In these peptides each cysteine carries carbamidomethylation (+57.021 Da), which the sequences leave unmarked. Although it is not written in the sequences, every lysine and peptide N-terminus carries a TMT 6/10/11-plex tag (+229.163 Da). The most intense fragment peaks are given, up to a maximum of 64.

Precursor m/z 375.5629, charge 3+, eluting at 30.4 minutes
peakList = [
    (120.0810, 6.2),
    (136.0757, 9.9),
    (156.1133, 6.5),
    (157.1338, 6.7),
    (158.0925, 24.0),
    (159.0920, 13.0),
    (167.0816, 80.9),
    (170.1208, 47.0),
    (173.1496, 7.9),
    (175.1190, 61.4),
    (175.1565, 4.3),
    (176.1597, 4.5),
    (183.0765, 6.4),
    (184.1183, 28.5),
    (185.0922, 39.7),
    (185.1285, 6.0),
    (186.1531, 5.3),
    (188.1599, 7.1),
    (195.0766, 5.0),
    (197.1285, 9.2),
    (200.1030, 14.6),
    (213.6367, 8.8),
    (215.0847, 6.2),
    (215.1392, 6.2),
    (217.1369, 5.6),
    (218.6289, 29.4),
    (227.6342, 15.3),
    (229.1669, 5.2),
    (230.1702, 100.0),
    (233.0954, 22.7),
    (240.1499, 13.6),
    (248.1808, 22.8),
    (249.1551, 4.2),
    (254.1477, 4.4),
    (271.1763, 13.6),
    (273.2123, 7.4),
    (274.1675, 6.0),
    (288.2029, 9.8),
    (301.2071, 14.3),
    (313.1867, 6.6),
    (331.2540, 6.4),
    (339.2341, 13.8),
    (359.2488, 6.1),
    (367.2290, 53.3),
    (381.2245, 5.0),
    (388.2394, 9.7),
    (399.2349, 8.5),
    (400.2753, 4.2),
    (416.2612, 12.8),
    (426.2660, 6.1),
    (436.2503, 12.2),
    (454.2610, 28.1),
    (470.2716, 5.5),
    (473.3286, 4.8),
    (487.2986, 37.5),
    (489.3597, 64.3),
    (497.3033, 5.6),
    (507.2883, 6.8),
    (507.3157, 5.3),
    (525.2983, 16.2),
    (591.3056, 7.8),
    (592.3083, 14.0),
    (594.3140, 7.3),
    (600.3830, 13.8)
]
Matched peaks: 175.1190 = y1 +R, 288.2029 = y2 +L, 416.2612 = y3 +Q, 487.2986 = y4 +A, 600.3830 = y5 +L, 367.2290 = b1 +H, 184.1183 = b1 2+, 454.2610 = b2 +S, 227.6342 = b2 2+, 525.2983 = b3 +A, 158.0925 = y1-NH3, 271.1763 = y2-NH3, 399.2349 = y3-NH3, 470.2716 = y4-NH3, 436.2503 = b2-H2O, 218.6289 = b2-H2O 2+, 507.2883 = b3-H2O, 254.1477 = b3-H2O 2+, 339.2341 = a1, 426.2660 = a2, 497.3033 = a3, 313.1867 = internal LAQ, 230.1702 = intact tag
Proposed peptide: HSALAQLR [very high]
Mods: only the fixed ones
Elemental formula: C46[13C]4H86N15[15N]O13
Monoisotopic mass: 1123.6665 Da
Precursor error: +0.3 ppm
Backbone bonds with an ion: 7 of 7
From protein: 2-amino-3-ketobutyrate coenzyme A ligase, mitochondrial (Gcat, O88986)
Location: 18-25
Neutral mass: 1123.667 Da
Order not fixed by the main ion series: none

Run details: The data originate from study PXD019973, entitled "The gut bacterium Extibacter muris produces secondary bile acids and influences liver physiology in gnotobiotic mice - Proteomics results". The specimen is from Mus musculus. Sample details: material: liver. Cleavage enzyme: trypsin. Instrument of acquisition: Q Exactive HF.